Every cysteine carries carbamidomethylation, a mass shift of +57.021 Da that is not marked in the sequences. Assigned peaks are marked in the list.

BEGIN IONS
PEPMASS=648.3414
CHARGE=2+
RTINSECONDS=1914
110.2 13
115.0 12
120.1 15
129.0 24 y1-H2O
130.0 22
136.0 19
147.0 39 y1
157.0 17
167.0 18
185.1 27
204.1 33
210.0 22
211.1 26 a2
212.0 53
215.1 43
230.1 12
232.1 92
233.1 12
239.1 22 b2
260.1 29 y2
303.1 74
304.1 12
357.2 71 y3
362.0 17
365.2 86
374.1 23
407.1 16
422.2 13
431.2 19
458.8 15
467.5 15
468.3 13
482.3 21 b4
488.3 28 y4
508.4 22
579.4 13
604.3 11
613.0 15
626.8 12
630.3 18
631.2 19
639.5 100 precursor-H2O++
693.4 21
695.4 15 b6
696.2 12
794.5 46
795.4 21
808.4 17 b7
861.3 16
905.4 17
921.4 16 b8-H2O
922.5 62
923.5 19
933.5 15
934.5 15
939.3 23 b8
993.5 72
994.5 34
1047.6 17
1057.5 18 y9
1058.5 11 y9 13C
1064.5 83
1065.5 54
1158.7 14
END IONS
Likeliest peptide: HTQDNVIMPLK
Match confidence: secure
PTMs: none; Formula: C56H94N16O17S; Precursor mass error: -1.6 ppm; Backbone bonds with an ion: 7 of 10; Protein match: Riboflavin synthase (RIB5, P38145); Residues: 174-184; Protein's organism: Saccharomyces cerevisiae; Order taken from the database: H1-T2, Q3-D4, N5-V6

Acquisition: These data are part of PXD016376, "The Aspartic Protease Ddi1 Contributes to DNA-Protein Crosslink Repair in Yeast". The biological source of the sample is Saccharomyces cerevisiae. Sample conditions: material: chromatin fraction. The protease here was trypsin. Recorded with HCD fragmentation (instrument: Orbitrap Fusion). Fragment masses are of low resolution, good to about 0.5 m/z.